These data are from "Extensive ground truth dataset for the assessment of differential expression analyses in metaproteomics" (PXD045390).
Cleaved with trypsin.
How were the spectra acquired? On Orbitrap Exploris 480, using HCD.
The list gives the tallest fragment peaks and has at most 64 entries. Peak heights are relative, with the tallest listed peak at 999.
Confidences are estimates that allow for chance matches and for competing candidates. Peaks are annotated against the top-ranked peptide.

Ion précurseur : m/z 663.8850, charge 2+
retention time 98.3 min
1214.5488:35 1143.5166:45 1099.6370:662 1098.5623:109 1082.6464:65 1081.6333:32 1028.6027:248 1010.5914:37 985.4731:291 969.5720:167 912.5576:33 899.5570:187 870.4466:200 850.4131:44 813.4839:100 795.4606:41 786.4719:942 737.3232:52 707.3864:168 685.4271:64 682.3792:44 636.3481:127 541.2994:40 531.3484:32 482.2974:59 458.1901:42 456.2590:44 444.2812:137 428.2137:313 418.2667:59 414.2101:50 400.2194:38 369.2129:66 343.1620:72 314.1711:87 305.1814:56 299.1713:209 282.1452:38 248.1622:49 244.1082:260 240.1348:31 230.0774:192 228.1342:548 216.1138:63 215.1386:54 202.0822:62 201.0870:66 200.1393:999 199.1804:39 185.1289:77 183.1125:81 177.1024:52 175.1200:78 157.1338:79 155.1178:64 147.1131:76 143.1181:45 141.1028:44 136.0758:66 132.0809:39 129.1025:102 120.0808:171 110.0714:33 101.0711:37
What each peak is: y(1) +K 147.1131, y(2) +T 248.1622, y(3) +G 305.1814, y(4) +I 418.2667, y(5) +L 531.3484, y(8) +PSA 786.4719, y(9) +I 899.5570, y(10) +E 1028.6027, y(11) +A 1099.6370, b(2) +NI 228.1342, b(3) +A 299.1713, b(4) +E 428.2137, b(5) +I 541.2994, y(1)-18 129.1025, y(10)-18 1010.5914, y(11)-18 1081.6333, b(3)-17 282.1452, a(2) 200.1393, a(4) 400.2194, internal IA-28 157.1338, internal IA 185.1289, internal AE 201.0870, internal IAE 314.1711, internal IPSA 369.2129, internal PSALI 482.2974
ID: NIAEIPSALIGTK, very strong, 99%
PTMs: none; Elemental formula: C59H103N15O19; Precursor error: -0.0 ppm; Stretches of unproven order: N1-I2, P6-A8
Likely interfering peptide: NDLDYASNFLR (2+), giving y(1) 175.1200, b(2) 230.0774, b(3) 343.1620, b(4) 458.1901, y(5) 636.3481, y(6) 707.3864, y(7) 870.4466, y(8) 985.4731, y(9) 1098.5623